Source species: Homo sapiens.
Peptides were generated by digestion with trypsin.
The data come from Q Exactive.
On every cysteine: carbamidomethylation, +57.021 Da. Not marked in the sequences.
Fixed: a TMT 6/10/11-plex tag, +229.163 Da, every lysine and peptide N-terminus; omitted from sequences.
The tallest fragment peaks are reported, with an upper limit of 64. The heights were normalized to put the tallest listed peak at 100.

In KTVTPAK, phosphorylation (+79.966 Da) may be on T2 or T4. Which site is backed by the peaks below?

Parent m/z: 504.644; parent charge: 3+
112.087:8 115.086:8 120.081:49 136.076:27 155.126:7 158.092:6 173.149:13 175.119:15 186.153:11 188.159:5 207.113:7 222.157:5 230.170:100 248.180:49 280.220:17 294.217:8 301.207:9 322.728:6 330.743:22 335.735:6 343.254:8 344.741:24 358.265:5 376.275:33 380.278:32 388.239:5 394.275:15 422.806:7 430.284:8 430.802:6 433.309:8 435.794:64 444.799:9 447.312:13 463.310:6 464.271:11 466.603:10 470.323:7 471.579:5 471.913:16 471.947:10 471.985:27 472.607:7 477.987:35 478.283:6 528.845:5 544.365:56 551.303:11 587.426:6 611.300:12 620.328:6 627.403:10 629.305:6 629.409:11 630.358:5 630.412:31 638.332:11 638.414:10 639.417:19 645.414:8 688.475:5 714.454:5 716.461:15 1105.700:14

Assigned site T4: KTVT[Phospho]PAK. The ions b2^2 at 344.741, b3^2 at 394.275 and b2 at 688.475 fit T4 and not T2.

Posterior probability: 99%
Fragment assignments:
y1	376.275
y2	447.312
y3	544.365
b1	587.426
b1^2	294.217
b2	688.475
b2^2	344.741
b3^2	394.275
y1-18	358.265
y2-17	430.284
y4-98	627.403
b2-18^2	335.735
b4-98^2	435.794
p-98^3	471.985
cleaved tag	230.170